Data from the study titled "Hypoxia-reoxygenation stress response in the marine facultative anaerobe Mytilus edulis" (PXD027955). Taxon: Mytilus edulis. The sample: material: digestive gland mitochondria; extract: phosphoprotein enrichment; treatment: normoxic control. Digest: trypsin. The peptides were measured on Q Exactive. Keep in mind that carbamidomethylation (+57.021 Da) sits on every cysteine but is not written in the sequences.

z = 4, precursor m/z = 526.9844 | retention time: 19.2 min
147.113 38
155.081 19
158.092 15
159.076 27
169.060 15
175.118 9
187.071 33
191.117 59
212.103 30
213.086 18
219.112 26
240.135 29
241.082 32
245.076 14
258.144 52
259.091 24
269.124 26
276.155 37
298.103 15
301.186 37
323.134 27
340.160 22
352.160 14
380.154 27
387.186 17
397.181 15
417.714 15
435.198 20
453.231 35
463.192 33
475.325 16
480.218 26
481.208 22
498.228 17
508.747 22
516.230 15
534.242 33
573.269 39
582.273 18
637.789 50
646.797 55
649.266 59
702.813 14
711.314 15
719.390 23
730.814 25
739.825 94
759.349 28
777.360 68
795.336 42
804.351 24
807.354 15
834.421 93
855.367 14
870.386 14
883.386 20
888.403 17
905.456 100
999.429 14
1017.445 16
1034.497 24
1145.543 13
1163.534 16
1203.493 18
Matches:
1. GPNAGTEGEEEEKKDEEEK [confident, 99%]
Modifications: none | Molecular formula: C84H133N23O40 | Error: +0.2 ppm | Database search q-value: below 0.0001 | Source protein: NAD-dependent epimerase/dehydratase domain-containing protein (MEDL_32712, A0A8S3SEA7) | Location: 357-375 | Protein's organism: Mytilus edulis | Measured neutral mass: 2103.908 Da
Fragment ions:
147.113 → y(1)
155.081 → b(2)
159.076 → internal GT
169.060 → internal EG-H2O
187.071 → internal EG
212.103 → internal PN
241.082 → internal EE-H2O
245.076 → internal DE
258.144 → y(2)-H2O
259.091 → internal EE
269.124 → b(3)
276.155 → y(2)
323.134 → b(4)-NH3
340.160 → b(4)
380.154 → b(5)-NH3
387.186 → y(3)-H2O
397.181 → b(5)
453.231 → y(7)^2
480.218 → b(6)-H2O
481.208 → b(6)-NH3
498.228 → b(6)
508.747 → y(8)-H2O^2
516.230 → y(4)-H2O
534.242 → y(4)
573.269 → y(9)-H2O^2
582.273 → y(9)^2
637.789 → y(10)-H2O^2
646.797 → y(10)^2
649.266 → y(5)
711.314 → y(11)^2
730.814 → y(12)-H2O^2
739.825 → y(12)^2
759.349 → y(6)-H2O
777.360 → y(6)
804.351 → y(13)^2
883.386 → y(15)^2
905.456 → y(7)
1034.497 → y(8)
1163.534 → y(9)